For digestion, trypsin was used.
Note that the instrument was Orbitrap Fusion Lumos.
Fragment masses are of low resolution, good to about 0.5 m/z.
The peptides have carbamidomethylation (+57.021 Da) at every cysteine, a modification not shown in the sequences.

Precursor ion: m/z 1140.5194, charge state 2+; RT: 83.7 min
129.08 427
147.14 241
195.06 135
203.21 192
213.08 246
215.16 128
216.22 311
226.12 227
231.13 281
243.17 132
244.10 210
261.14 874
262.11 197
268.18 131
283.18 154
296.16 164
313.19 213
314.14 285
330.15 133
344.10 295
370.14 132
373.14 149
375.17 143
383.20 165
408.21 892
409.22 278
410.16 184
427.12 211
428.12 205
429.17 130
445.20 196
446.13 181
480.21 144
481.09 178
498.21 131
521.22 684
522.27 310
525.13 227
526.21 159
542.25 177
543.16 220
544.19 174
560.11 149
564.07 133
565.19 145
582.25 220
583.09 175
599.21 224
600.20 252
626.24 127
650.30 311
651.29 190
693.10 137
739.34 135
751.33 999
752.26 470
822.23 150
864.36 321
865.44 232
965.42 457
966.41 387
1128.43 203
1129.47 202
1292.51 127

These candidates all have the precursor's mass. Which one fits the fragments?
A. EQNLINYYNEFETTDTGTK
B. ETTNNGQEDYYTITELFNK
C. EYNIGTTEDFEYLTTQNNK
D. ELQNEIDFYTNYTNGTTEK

ETTNNGQEDYYTITELFNK, listed as B. How many b and y ions does each candidate match? 4 for A, 13 for B, 4 for C and 4 for D.

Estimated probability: 99%
Identified fragments:
y1: 147.14
y2: 261.14
y3: 408.21
y4: 521.22
y5: 650.30
y6: 751.33
y7: 864.36
y8: 965.42
y9: 1128.43
b2: 231.13
b4: 446.13
b5: 560.11
y1-H2O: 129.08
y2-H2O: 243.17
y2-NH3: 244.10
b2-H2O: 213.08
b3-H2O: 314.14
b5-H2O: 542.25
b5-NH3: 543.16
b6-H2O: 599.21
b6-NH3: 600.20
y3 13C: 409.22
y4 13C: 522.27
y6 13C: 752.26